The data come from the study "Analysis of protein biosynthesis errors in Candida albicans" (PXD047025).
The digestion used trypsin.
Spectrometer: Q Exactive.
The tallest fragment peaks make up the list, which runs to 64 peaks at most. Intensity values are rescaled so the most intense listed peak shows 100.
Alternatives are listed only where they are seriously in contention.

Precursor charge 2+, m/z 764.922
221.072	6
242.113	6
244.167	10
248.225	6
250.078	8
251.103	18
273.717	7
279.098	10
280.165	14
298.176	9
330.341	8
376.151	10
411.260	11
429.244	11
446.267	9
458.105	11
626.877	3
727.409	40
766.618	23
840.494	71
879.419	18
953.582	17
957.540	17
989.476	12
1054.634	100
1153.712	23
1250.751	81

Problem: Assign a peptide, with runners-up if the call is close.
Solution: DYPVTLLNAINAPK
Confidence: firm

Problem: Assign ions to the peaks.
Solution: 244.167 = y2 +PK | 429.244 = y4 +NA | 727.409 = y7 +NAI | 840.494 = y8 +L | 953.582 = y9 +L | 1054.634 = y10 +T | 1153.712 = y11 +V | 1250.751 = y12 +P | 279.098 = b2 +DY | 376.151 = b3 +P | 298.176 = y3-NH3 | 251.103 = a2 | 411.260 = PVTL internal

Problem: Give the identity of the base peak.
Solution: The ion y10 accounts for m/z 1054.634: the last 10 residues (TLLNAINAPK), charge 1+.